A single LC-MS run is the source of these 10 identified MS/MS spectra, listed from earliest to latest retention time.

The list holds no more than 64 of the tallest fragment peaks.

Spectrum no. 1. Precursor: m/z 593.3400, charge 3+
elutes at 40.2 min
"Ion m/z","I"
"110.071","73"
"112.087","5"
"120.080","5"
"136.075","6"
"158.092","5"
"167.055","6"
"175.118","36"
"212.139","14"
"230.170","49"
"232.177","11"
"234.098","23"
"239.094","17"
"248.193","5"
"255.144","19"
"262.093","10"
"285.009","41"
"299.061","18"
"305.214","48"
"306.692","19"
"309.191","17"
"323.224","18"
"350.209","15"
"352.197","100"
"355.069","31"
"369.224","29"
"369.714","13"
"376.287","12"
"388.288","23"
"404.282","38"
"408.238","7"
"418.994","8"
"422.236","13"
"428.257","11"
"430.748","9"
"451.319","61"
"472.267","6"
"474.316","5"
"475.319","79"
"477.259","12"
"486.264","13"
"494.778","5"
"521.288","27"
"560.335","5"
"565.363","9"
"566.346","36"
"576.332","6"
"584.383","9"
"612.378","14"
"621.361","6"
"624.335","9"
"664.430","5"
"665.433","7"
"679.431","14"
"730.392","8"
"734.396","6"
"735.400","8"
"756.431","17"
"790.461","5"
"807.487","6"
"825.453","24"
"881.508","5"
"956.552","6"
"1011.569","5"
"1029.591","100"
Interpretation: (tmtpro)-VAHSGSQQIDK(tmtpro), near certain, 99%
PTMs: a TMTpro tag on the N-terminus and a TMTpro tag on K11 | Chemical formula: C64[13C]14H130N18[15N]4O24 | Matched intensity: 41% | Bonds covered: 10 of 10 | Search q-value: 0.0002
Annotation:
* 110.071 = immonium H
* 305.214 = tag ion
* 306.692 = b3++
* 350.209 = b4++
* 369.714 = b5-H2O++
* 376.287 = a1
* 404.282 = b1
* 422.236 = b6++
* 451.319 = y1
* 475.319 = b2
* 477.259 = b7-H2O++
* 486.264 = b7++
* 566.346 = y2
* 584.383 = a3
* 612.378 = b3
* 679.431 = y3
* 756.431 = b5
* 790.461 = y4-NH3
* 807.487 = y4
* 825.453 = b6-H2O

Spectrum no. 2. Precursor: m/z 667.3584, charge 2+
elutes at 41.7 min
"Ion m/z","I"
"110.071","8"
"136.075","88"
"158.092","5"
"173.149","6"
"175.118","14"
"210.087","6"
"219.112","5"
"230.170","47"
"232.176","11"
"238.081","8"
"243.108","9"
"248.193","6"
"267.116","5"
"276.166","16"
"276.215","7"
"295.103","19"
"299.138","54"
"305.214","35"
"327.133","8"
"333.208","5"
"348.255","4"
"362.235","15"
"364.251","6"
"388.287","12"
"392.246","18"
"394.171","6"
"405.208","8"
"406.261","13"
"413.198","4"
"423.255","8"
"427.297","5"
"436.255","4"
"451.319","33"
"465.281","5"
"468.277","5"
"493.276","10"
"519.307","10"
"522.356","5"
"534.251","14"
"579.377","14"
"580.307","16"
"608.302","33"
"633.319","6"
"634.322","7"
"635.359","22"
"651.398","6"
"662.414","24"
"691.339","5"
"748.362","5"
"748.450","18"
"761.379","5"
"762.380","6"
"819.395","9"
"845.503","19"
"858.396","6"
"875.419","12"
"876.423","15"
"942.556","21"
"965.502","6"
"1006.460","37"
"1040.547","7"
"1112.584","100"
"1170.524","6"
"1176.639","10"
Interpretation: (tmtpro)-GMDM(ox)GAK(tmtpro), very likely, 90%
PTMs: a TMTpro tag on the N-terminus, oxidation on M4 and a TMTpro tag on K7 | Chemical formula: C43[13C]14H98N10[15N]4O17S2 | Matched intensity: 24% | Bonds covered: 6 of 6 | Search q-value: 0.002
Annotation:
* 305.214 = tag ion
* 362.235 = b1
* 451.319 = y1
* 465.281 = a2
* 493.276 = b2
* 522.356 = y2
* 579.377 = y3
* 580.307 = a3
* 608.302 = b3
* 635.359 = parent-CH4SO++
* 662.414 = y4-CH4SO
* 691.339 = b4-CH4SO
* 748.362 = b5-CH4SO
* 819.395 = b6-CH4SO

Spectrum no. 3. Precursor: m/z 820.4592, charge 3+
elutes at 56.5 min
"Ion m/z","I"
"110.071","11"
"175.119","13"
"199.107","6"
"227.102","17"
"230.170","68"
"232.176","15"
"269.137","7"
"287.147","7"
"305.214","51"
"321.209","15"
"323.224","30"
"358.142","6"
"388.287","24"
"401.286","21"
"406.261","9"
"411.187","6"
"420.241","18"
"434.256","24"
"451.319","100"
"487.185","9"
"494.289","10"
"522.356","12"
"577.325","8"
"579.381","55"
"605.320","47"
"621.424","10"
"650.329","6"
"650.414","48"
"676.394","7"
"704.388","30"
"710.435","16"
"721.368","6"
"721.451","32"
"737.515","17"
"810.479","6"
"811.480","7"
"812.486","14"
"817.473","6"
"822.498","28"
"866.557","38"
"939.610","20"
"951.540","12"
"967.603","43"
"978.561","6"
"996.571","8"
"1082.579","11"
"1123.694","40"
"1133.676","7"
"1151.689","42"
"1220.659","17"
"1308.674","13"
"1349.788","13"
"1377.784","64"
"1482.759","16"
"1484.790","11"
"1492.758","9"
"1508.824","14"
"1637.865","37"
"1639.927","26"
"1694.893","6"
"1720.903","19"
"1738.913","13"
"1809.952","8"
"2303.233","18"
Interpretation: (tmtpro)-K(tmtpro)ETPSPEMETAAQK(tmtpro), near certain, 99%
PTMs: a TMTpro tag on the N-terminus, a TMTpro tag on K1 and a TMTpro tag on K14 | Chemical formula: C88[13C]21H182N20[15N]6O34S | Matched intensity: 58% | Bonds covered: 11 of 13 | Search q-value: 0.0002
Annotation:
* 199.107 = TP internal
* 227.102 = PE internal
* 305.214 = tag ion
* 358.142 = PEM internal
* 411.187 = PSPE internal
* 451.319 = y1
* 487.185 = PEME internal
* 579.381 = y2
* 650.414 = y3
* 721.451 = y4
* 737.515 = b1
* 822.498 = y5
* 866.557 = b2
* 939.610 = a3
* 951.540 = y6
* 967.603 = b3
* 1082.579 = y7
* 1123.694 = a5
* 1133.676 = b5-H2O
* 1151.689 = b5
* 1308.674 = y9
* 1349.788 = a7
* 1377.784 = b7
* 1492.758 = y11
* 1508.824 = b8
* 1637.865 = b9
* 1720.903 = b10-H2O
* 1738.913 = b10
* 1809.952 = b11

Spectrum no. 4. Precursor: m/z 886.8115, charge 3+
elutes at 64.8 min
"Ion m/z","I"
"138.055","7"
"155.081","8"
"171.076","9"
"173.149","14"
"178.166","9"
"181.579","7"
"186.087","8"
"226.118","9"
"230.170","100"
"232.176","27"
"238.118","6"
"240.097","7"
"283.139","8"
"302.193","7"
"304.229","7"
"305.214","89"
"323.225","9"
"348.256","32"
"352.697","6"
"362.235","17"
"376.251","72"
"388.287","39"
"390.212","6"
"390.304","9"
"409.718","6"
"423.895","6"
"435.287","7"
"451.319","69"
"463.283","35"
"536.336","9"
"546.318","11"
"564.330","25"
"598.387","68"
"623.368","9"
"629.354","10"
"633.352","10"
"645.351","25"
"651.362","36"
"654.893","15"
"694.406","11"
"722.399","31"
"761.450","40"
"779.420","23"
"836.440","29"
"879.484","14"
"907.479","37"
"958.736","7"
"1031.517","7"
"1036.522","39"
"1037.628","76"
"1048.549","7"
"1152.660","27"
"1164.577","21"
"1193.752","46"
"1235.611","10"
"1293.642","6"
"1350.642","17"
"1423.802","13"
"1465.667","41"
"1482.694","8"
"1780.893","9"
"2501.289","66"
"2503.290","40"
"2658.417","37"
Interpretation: (tmtpro)-ASTSAGGAEQADDK(tmtpro)YFK(tmtpro), near certain, 99%
PTMs: a TMTpro tag on the N-terminus, a TMTpro tag on K14 and a TMTpro tag on K17 | Chemical formula: C98[13C]21H187N23[15N]6O38 | Matched intensity: 60% | Bonds covered: 16 of 16 | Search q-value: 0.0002
Annotation:
* 186.087 = AGG internal
* 305.214 = tag ion
* 348.256 = a1
* 376.251 = b1
* 435.287 = a2
* 451.319 = y1
* 463.283 = b2
* 536.336 = a3
* 546.318 = b3-H2O
* 564.330 = b3
* 598.387 = y2
* 623.368 = a4
* 633.352 = b4-H2O
* 651.362 = b4
* 654.893 = y5++
* 694.406 = a5
* 722.399 = b5
* 761.450 = y3
* 779.420 = b6
* 836.440 = b7
* 879.484 = a8
* 907.479 = b8
* 1036.522 = b9
* 1164.577 = b10
* 1193.752 = y4
* 1235.611 = b11
* 1350.642 = b12
* 1423.802 = y6
* 1465.667 = b13
* 2658.417 = parent

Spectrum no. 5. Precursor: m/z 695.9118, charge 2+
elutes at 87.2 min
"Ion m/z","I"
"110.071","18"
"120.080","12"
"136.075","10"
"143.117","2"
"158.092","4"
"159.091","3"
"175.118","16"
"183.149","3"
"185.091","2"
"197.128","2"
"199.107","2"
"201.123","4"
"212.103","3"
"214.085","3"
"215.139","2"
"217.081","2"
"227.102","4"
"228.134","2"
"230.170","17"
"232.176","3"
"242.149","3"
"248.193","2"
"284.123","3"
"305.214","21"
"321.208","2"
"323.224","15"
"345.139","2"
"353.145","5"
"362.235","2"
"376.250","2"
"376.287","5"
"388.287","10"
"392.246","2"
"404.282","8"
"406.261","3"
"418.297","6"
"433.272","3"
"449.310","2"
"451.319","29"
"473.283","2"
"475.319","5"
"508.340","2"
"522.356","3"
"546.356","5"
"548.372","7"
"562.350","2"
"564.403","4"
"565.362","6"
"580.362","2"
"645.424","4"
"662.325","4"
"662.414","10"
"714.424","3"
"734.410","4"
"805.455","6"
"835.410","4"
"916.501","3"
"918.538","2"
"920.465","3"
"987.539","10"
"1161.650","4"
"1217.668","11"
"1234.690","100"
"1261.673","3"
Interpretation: (tmtpro)-VAAMGALQGLR, near certain, 99%
PTMs: a TMTpro tag on the N-terminus | Chemical formula: C54[13C]7H108N16[15N]2O16S | Matched intensity: 21% | Bonds covered: 8 of 10 | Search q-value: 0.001
Annotation:
* 158.092 = y1-NH3
* 175.118 = y1
* 305.214 = tag ion
* 376.287 = a1
* 404.282 = b1
* 473.283 = y4
* 475.319 = b2
* 546.356 = b3
* 714.424 = y7
* 734.410 = b5
* 805.455 = b6
* 916.501 = y9
* 918.538 = b7
* 987.539 = y10

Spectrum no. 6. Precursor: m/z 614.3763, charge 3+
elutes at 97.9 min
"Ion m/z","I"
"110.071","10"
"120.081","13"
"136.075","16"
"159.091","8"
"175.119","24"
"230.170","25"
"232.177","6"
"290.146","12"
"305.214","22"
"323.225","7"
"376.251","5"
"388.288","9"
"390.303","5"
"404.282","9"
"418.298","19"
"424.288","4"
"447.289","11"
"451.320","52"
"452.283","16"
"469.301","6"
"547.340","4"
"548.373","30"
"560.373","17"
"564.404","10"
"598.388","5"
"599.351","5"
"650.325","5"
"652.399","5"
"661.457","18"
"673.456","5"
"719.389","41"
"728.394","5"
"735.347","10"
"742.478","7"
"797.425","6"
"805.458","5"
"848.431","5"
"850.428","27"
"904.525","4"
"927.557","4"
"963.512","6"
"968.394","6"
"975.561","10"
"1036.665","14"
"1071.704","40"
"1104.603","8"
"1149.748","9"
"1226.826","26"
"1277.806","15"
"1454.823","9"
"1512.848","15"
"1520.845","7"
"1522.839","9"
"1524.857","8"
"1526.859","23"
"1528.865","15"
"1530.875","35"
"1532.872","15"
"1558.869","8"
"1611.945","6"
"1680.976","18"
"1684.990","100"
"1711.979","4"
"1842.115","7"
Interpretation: (tmtpro)-K(tmtpro)EAVIQFLER, very likely, 90%
PTMs: a TMTpro tag on the N-terminus and a TMTpro tag on K1 | Chemical formula: C72[13C]14H143N17[15N]4O22 | Matched intensity: 14% | Bonds covered: 7 of 9 | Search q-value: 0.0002
Annotation:
* 120.081 = immonium F
* 175.119 = y1
* 305.214 = tag ion
* 469.301 = b3++
* 805.458 = y6
* 904.525 = y7
* 975.561 = y8
* 1036.665 = b4
* 1104.603 = y9
* 1149.748 = b5
* 1277.806 = b6

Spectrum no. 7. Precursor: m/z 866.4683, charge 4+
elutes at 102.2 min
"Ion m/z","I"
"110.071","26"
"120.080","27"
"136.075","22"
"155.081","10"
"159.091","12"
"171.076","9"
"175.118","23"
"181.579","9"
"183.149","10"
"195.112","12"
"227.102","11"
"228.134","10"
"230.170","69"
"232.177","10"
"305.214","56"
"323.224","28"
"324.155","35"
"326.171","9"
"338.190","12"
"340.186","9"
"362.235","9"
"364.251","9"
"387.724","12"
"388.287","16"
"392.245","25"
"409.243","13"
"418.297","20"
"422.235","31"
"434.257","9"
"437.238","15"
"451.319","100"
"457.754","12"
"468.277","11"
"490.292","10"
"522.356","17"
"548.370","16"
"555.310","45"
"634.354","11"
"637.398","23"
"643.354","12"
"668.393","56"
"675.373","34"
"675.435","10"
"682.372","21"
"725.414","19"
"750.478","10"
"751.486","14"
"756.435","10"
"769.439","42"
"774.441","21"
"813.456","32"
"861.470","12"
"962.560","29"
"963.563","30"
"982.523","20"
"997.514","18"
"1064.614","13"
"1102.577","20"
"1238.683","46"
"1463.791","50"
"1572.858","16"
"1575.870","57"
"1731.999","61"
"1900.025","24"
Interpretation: (tmtpro)-GQGQVSASTISSGVPPELPGAPTNLGISNIGPR, very likely, 90%
PTMs: a TMTpro tag on the N-terminus | Chemical formula: C143[13C]7H249N41[15N]2O50 | Matched intensity: 28% | Bonds covered: 12 of 32 | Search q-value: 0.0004
Annotation:
* 175.118 = y1
* 305.214 = tag ion
* 324.155 = PPE internal
* 340.186 = PEL internal
* 362.235 = b1
* 437.238 = PPEL internal
* 490.292 = b2
* 643.354 = y6
* 675.373 = b4
* 756.435 = y7
* 774.441 = b5
* 813.456 = y8
* 861.470 = b6
* 1102.577 = b9-H2O
* 1238.683 = y12
* 1463.791 = y15
* 1900.025 = y19

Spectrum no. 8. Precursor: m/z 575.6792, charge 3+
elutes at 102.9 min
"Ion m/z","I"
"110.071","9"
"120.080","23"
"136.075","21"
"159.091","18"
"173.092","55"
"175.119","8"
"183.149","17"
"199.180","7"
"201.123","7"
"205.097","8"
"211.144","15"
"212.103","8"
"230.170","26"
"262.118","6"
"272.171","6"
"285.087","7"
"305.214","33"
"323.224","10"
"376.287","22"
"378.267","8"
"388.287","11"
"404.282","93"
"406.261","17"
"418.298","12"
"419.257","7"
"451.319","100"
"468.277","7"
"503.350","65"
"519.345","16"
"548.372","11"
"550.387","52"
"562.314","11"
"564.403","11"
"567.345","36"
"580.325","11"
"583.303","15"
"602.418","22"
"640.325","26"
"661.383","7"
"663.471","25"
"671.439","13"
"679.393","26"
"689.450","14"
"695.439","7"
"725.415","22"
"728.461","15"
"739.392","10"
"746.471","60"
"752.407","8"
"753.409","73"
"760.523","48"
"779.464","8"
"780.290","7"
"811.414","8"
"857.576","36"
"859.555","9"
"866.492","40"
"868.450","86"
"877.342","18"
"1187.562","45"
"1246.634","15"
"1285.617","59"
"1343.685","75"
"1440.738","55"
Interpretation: (tmtpro)-VYWDPPLVK(tmtpro), near certain, 99%
PTMs: a TMTpro tag on the N-terminus and a TMTpro tag on K9 | Chemical formula: C72[13C]14H131N13[15N]4O19 | Matched intensity: 35% | Bonds covered: 7 of 8 | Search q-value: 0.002
Annotation:
* 136.075 = immonium Y
* 159.091 = immonium W
* 305.214 = tag ion
* 376.287 = a1
* 404.282 = b1
* 451.319 = y1
* 550.387 = y2
* 567.345 = b2
* 663.471 = y3
* 760.523 = y4
* 857.576 = y5
* 868.450 = b4

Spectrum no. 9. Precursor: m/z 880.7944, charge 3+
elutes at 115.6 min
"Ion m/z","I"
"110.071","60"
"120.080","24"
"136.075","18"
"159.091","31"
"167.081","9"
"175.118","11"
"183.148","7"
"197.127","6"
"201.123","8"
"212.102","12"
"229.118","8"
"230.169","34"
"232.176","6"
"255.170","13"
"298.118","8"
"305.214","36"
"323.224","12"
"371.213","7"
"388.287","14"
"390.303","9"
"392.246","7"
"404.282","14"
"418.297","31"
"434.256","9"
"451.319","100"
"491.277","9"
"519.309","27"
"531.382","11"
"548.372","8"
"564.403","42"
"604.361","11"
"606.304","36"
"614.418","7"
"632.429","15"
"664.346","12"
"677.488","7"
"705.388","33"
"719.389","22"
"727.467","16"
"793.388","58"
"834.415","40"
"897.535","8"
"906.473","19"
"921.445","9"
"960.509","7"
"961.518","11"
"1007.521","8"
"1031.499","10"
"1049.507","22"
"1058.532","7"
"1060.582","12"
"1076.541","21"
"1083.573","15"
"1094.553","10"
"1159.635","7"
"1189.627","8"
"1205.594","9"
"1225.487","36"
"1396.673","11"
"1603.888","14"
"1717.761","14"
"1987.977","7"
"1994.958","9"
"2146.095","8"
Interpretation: (tmtpro)-GEDLDSQVGVIDFSM(ox)YLK(tmtpro), near certain, 98%
PTMs: a TMTpro tag on the N-terminus, oxidation on M15 and a TMTpro tag on K18 | Chemical formula: C105[13C]14H188N22[15N]4O38S | Matched intensity: 36% | Bonds covered: 10 of 17 | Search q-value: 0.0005
Annotation:
* 120.080 = immonium F
* 136.075 = immonium Y
* 305.214 = tag ion
* 451.319 = y1
* 491.277 = b2
* 564.403 = y2
* 606.304 = b3
* 719.389 = b4
* 727.467 = y3
* 834.415 = b5
* 897.535 = y5-CH4SO
* 921.445 = b6
* 1031.499 = b7-H2O
* 1049.507 = b7
* 1159.635 = y7-CH4SO
* 1205.594 = b9

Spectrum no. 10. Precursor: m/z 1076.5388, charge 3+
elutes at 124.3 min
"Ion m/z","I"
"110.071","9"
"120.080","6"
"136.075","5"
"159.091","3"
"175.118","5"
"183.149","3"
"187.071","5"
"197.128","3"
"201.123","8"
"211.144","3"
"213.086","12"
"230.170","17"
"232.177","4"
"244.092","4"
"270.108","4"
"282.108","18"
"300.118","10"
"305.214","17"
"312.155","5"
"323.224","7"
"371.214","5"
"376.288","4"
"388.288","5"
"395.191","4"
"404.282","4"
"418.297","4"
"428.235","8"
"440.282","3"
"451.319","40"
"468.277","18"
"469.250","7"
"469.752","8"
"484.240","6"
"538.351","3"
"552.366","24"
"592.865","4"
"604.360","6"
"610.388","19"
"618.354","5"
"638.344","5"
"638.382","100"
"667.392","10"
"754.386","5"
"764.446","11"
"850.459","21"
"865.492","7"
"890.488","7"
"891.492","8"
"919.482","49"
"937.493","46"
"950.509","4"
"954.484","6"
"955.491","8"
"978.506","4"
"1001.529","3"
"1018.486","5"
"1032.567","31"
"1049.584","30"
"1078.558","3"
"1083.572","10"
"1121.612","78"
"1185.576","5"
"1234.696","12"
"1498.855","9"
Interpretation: (tmtpro)-YGLPDSLAILSEMGEVTEGM(ox)M(ox)DTK(tmtpro), very likely, 85% / anything else, long shot, 15%
PTMs: a TMTpro tag on the N-terminus, oxidation on M20, oxidation on M21 and a TMTpro tag on K24 | Chemical formula: C126[13C]14H229N27[15N]4O48S3 | Matched intensity: 69% | Bonds covered: 10 of 23 | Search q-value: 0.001
Annotation:
* 136.075 = immonium Y
* 183.149 = LP-CO internal
* 187.071 = GE internal
* 201.123 = SL internal
* 211.144 = LP internal
* 213.086 = PD internal
* 282.108 = PDS-H2O internal
* 300.118 = PDS internal
* 305.214 = tag ion
* 440.282 = a1
* 451.319 = y1
* 468.277 = b1
* 484.240 = PDSLA internal
* 552.366 = y2
* 610.388 = a3
* 638.382 = b3
* 667.392 = y3
* 850.459 = b5
* 919.482 = b6-H2O
* 937.493 = b6
* 954.484 = y6-CH4SO
* 1018.486 = y6
* 1032.567 = b7-H2O
* 1121.612 = b8
* 1234.696 = b9

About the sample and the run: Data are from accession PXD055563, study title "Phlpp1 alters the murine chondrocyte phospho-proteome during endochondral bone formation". The biological source of the sample is Mus musculus. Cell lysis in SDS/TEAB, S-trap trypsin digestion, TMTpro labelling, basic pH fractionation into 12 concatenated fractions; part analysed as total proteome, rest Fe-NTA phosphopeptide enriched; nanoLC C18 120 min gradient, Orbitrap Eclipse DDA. Sample details: material: chondrocytes; extract: total protein (unenriched); fraction: 03. Protease: trypsin.